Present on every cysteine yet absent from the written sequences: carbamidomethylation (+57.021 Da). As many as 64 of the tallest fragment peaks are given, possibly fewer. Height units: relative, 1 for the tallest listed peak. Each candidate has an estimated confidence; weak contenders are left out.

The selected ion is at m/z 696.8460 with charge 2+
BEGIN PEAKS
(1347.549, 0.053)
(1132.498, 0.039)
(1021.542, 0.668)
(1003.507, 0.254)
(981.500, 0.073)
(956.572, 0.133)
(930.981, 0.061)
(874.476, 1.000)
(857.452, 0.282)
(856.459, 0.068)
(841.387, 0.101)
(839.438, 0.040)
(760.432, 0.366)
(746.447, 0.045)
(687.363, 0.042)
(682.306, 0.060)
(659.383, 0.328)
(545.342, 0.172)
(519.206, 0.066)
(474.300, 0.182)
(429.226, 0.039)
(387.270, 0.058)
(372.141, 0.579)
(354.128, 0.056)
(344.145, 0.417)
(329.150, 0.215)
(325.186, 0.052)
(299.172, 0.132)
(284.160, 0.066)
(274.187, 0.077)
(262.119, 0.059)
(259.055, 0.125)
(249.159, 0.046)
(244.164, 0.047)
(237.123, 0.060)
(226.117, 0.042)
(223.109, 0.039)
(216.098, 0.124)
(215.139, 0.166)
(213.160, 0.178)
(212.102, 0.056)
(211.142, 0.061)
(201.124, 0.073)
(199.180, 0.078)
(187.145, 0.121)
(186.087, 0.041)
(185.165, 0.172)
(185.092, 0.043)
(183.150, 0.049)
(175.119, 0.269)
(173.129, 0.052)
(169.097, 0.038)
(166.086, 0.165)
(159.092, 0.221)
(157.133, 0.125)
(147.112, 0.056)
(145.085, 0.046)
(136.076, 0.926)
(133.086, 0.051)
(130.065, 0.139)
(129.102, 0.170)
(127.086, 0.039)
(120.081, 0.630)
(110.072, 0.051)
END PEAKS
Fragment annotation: 175.119 y1+; 274.187 y2+; 387.270 y3+; 474.300 y4+; 545.342 y5+; 659.383 y6+; 760.432 y7+; 874.476 y8+; 1021.542 y9+; 259.055 b2+; 372.141 b3+; 519.206 b4+; 856.459 y8-H2O+; 857.452 y8-NH3+; 429.226 y8-NH3++; 354.128 b3-H2O+; 344.145 a3+; 173.129 SI-CO internal; 185.165 IV-CO internal; 186.087 NA internal; 201.124 SI internal; 213.160 IV internal; 216.098 NT internal; 262.119 FN internal; 120.081 imm. F
Candidate: [+27.9949]-DDLFNTNASIVR
Match confidence: moderate, 80%
Measured neutral mass: 1391.677 Da

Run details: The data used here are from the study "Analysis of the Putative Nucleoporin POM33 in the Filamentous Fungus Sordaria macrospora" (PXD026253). Origin (species): Sordaria macrospora. Sample details: material: mycelium; medium: biomalt maize medium (BMM), liquid; time: 3 days growth; extract: anti-TagRFP-T pulldown, in-gel tryptic digest. The digest was prepared with trypsin. Mass spectrometer: Q Exactive HF. The peak lists were processed by MaxQuant, which moves fragments of known charge to their 1+ m/z.